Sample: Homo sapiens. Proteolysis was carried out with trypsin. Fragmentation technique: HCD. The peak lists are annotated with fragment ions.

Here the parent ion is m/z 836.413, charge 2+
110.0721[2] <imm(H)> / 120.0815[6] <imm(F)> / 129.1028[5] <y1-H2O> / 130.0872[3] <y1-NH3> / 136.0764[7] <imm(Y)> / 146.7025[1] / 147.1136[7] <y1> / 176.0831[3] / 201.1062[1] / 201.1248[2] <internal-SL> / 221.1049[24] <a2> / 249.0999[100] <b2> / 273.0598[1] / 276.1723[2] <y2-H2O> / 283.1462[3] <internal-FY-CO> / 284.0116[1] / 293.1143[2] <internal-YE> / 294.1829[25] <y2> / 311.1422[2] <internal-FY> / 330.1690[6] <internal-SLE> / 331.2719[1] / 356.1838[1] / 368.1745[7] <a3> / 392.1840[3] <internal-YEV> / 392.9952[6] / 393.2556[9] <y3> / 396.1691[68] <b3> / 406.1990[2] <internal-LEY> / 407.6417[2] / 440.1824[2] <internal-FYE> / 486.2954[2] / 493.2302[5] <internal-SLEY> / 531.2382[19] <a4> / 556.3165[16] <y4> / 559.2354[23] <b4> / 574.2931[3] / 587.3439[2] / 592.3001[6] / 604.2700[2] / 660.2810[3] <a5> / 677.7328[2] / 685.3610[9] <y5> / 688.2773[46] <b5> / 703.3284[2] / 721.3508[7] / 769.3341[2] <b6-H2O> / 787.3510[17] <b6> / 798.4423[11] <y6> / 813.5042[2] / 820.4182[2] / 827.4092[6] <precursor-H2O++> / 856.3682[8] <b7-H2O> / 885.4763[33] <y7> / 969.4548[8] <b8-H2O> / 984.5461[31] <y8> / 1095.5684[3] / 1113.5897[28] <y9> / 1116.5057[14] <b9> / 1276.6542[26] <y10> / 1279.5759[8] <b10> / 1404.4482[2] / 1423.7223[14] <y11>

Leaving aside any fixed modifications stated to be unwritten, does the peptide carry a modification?
Yes, as follows: cyclisation to pyroglutamate on the N-terminus.

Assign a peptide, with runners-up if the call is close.
[-17.0265]-QHFYEVSLEYVFK
Est. probability: 99%

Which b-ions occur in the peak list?
b2, b3, b4, b5, b6, b9 and b10.